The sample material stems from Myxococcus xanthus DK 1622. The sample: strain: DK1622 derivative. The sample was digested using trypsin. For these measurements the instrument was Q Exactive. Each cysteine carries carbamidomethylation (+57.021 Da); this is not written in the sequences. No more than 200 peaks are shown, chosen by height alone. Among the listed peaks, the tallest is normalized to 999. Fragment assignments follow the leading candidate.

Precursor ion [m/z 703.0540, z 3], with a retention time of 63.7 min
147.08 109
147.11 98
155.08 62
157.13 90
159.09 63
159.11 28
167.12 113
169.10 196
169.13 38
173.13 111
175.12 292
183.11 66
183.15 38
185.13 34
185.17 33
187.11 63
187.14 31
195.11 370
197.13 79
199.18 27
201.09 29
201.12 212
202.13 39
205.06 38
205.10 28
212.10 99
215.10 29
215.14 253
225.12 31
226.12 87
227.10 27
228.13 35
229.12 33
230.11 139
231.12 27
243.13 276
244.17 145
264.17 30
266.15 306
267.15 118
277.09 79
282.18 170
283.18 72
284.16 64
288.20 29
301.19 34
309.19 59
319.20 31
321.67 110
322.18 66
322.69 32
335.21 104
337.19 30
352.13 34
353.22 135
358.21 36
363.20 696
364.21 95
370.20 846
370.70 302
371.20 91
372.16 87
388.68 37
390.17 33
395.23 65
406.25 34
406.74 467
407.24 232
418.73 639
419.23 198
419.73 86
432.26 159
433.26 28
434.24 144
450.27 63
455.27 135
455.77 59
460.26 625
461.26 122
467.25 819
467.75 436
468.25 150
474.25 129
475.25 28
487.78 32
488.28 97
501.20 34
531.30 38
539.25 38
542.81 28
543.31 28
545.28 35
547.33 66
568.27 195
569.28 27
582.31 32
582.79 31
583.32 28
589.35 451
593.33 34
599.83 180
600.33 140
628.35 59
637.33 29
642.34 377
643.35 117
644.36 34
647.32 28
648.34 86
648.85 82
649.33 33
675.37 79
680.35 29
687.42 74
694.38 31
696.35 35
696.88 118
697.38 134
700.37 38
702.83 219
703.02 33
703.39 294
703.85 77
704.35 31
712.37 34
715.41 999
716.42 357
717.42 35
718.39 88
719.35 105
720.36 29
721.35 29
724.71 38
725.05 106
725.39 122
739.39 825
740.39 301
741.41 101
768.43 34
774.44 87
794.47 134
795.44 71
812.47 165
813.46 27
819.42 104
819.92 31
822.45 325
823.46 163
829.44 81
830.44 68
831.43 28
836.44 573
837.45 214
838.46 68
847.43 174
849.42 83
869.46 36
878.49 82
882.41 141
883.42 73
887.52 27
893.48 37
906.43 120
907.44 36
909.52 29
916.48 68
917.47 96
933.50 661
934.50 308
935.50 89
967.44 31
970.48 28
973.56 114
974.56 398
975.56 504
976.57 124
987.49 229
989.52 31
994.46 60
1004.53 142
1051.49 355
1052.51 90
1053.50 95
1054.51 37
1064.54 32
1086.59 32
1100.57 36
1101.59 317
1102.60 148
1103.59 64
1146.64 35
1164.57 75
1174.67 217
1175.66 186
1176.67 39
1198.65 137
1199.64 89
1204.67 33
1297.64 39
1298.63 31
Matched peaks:
mz,ion
175.12,y1
474.25,y4
545.28,y5
642.34,y6
321.67,y6(2+)
739.39,y7
370.20,y7(2+)
836.44,y8
418.73,y8(2+)
933.50,y9
467.25,y9(2+)
1004.53,y10
1101.59,y11
1198.65,y12
599.83,y12(2+)
696.88,y14(2+)
829.44,y17(2+)
169.10,b2
282.18,b3
353.22,b4
450.27,b5
547.33,b6
715.41,b8
812.47,b9
909.52,b10
1174.67,b13
229.12,y4-17(2+)
819.42,y8-17
916.48,y9-17
869.46,y18-17(2+)
264.17,b3-18
335.21,b4-18
432.26,b5-18
687.42,a8
697.38,precursor-17(3+)
157.13,int. IA-28
167.12,int. PP-28
185.13,int. IA
195.11,int. PP
266.15,int. APP
337.19,int. PAPA
363.20,int. APPP
434.24,int. PPAPA
460.26,int. PPPAP
531.30,int. PPPAPA
322.18,y6(2+) M+1
364.21,int. APPP M+1
370.70,y7(2+) M+1
371.20,y7(2+) M+2
419.23,y8(2+) M+1
419.73,y8(2+) M+2
433.26,b5-18 M+1
461.26,int. PPPAP M+1
467.75,y9(2+) M+1
468.25,y9(2+) M+2
475.25,y4 M+1
600.33,y12(2+) M+1
643.35,y6 M+1
644.36,y6 M+2
716.42,b8 M+1
717.42,b8 M+2
740.39,y7 M+1
813.46,b9 M+1
837.45,y8 M+1
934.50,y9 M+1
935.50,y9 M+2
1102.60,y11 M+1
1103.59,y11 M+2
1175.66,b13 M+1
1176.67,b13 M+2
1199.64,y12 M+1
Ranked matches:
#1 APIAPPPAPPPPAPPPPAPAMR - firm
Calculated mass: 2106.1448 Da
Bond coverage: 17 of 21
Observed mass: 2106.140 Da